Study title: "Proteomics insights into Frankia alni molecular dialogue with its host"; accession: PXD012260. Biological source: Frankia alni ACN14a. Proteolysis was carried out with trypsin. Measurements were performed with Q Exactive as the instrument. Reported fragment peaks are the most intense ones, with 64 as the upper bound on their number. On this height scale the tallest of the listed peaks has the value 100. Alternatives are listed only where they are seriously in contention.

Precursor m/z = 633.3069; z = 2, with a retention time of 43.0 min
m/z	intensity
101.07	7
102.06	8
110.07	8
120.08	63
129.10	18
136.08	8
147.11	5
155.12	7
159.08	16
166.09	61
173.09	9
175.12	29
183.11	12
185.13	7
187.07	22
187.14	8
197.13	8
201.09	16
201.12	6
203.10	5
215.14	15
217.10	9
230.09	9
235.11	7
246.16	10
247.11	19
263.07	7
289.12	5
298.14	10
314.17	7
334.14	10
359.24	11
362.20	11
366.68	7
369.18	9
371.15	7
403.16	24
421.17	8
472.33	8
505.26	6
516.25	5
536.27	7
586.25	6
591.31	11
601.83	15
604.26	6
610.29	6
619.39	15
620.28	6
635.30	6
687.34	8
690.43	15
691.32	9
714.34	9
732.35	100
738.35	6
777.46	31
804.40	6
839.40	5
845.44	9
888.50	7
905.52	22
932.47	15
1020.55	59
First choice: DAFSLPGTDSQK (confident, 99%)
Modifications: none | Formula: C54H84N14O21 | Error: +4.5 ppm | Explained intensity: 38% | Bond coverage: 7 of 11 | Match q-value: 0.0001 | Protein match: Integral membrane export protein (FRAAL1424, Q0RQU1) | Taxon: Frankia alni | Observed mass: 1264.599 Da | Residues the ladder does not order: D1-A2, G7-D9, S10-Q11
Matched peaks:
- immonium Q, 101.07
- immonium F, 120.08
- y1-H2O+, 129.10
- y1+, 147.11
- a2+, 159.08
- b2+, 187.07
- b3+, 334.14
- y3+, 362.20
- y7++, 366.68
- b4-H2O+, 403.16
- b4+, 421.17
- b5-H2O+, 516.25
- int PGTDSQ, 586.25
- y6+, 635.30
- y7-H2O+, 714.34
- y7+, 732.35
- y8+, 845.44
- y9+, 932.47
Further peaks fit a co-eluting peptide: VM[Oxidation]DQSAFILAR [z=2] - y1+ 175.12, y2+ 246.16, b2+ 247.11, y3+ 359.24, y4+ 472.33, y5+ 619.39, y6+ 690.43, y7+ 777.46, y8+ 905.52, y9+ 1020.55